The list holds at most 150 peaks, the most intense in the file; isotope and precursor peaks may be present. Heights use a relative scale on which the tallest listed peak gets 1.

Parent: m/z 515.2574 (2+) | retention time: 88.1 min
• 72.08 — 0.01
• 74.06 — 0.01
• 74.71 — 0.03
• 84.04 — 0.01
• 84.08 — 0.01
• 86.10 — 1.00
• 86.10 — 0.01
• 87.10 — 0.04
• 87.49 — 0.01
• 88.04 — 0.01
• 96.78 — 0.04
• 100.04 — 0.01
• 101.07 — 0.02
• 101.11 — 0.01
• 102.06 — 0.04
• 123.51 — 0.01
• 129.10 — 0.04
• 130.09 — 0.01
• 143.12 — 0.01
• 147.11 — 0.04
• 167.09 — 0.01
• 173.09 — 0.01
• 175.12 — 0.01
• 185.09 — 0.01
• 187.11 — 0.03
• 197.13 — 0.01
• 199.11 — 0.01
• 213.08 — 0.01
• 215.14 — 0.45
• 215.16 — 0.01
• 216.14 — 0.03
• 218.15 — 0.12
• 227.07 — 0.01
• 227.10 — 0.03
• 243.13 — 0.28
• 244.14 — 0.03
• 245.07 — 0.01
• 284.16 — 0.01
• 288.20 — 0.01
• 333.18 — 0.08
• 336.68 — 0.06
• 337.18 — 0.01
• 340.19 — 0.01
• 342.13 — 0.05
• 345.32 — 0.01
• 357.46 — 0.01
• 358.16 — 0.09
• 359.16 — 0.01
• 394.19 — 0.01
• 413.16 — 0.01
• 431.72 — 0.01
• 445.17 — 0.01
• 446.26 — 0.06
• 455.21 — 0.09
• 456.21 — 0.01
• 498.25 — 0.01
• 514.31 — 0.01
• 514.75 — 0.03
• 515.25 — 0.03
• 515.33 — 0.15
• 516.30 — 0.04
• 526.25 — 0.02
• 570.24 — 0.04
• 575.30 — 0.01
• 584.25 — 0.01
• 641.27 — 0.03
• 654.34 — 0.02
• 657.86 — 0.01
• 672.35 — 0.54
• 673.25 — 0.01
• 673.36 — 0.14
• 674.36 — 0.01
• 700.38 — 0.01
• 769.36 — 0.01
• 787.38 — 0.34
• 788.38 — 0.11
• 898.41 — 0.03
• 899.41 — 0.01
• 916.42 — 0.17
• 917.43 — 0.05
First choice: IEDPEIDAK 99%
Chemical formula: C44H72N10O18 | Calculated mass: 1028.5026 Da | Backbone bonds with an ion: 8 of 8 | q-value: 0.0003 | Neutral mass: 1028.500 Da
Annotation: 147.11 [y1], 218.15 [y2], 333.18 [y3], 446.26 [y4], 575.30 [y5], 672.35 [y6], 336.68 [y6++], 787.38 [y7], 394.19 [y7++], 916.42 [y8], 243.13 [b2], 358.16 [b3], 455.21 [b4], 584.25 [b5], 129.10 [y1-H2O], 130.09 [y1-NH3], 654.34 [y6-H2O], 769.36 [y7-H2O], 898.41 [y8-H2O], 215.14 [a2], 185.09 [internal DP-CO], 199.11 [internal PE-CO], 213.08 [internal DP], 227.07 [internal ED-H2O], 227.10 [internal PE], 245.07 [internal ED], 340.19 [internal PEI], 342.13 [internal EDP], 526.25 [internal PEIDA], 84.04 [E-H2O immonium], 84.08 [K-NH3 immonium], 86.10 [L/I immonium], 88.04 [D immonium], 101.11 [K immonium], 102.06 [E immonium], 87.10 [L/I immonium 13C], 216.14 [a2 13C], 244.14 [b2 13C], 337.18 [y6++ 13C], 359.16 [b3 13C], 456.21 [b4 13C], 673.36 [y6 13C], 674.36 [y6 13C2], 788.38 [y7 13C], 899.41 [y8-H2O 13C]

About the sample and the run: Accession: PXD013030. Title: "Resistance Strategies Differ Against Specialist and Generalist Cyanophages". The protease here was trypsin. Fragmentation was carried out by HCD, with Q Exactive as the instrument.